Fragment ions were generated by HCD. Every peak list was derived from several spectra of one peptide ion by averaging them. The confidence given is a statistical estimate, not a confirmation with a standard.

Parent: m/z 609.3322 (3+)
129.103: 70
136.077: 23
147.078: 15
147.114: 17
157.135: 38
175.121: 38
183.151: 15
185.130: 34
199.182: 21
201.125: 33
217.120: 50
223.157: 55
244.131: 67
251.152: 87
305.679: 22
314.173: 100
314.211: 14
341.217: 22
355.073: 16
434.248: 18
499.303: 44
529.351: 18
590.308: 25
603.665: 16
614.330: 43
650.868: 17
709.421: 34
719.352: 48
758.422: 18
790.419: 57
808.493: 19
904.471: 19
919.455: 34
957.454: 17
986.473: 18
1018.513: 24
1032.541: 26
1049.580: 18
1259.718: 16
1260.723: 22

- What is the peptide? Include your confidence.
  GLRWPVVNGKETQWR
P(correct): 99%

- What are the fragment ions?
  y1+ (175.121); y4+ (590.308); y5+ (719.352); y7+ (904.471); y8+ (1018.513); b5++ (305.679); b6+ (709.421); b7+ (808.493); precursor-NH3+++ (603.665)

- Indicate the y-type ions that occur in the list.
  y1, y4, y5, y7 and y8.

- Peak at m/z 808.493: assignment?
  m/z 808.493 = b7+; the first 7 residues (GLRWPVV), charge 1+.

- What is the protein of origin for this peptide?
  Periplasmic nitrate reductase (napA, P33937), residues 655 to 669.